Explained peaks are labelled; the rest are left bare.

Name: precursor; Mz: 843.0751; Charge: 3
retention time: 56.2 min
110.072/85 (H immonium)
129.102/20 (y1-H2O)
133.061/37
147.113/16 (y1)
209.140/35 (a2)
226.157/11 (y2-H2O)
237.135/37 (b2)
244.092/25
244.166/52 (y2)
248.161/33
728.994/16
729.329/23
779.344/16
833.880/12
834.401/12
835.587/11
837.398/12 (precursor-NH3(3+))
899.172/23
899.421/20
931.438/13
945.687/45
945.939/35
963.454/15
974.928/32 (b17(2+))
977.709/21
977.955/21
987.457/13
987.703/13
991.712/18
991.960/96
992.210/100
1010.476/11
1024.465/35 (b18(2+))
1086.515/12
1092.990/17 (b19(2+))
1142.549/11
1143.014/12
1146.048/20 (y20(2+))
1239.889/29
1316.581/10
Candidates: {"HVCDEEEVEGHHTIYIGVHVPK": "fairly confident"}
Chemical formula: C111H167N31O35S | Monoisotopic mass: 2526.1962 Da | Precursor error: +2.9 ppm | Explained intensity: 35% | Bonds covered: 6 of 21 | Species: Mus musculus | Observed mass: 2526.203 Da | Order taken from the database: H1-V2, C3-G17

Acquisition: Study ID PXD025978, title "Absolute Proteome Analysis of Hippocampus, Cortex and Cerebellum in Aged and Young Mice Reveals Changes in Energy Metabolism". Sample: Mus musculus. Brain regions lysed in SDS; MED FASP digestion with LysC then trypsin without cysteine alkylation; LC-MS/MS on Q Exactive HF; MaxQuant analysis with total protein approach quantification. Sample conditions: strain: C57BL/10J; extract: SDS lysate, MED FASP LysC and trypsin digest. Digested with trypsin. Instrument: Q Exactive HF; fragmentation: HCD.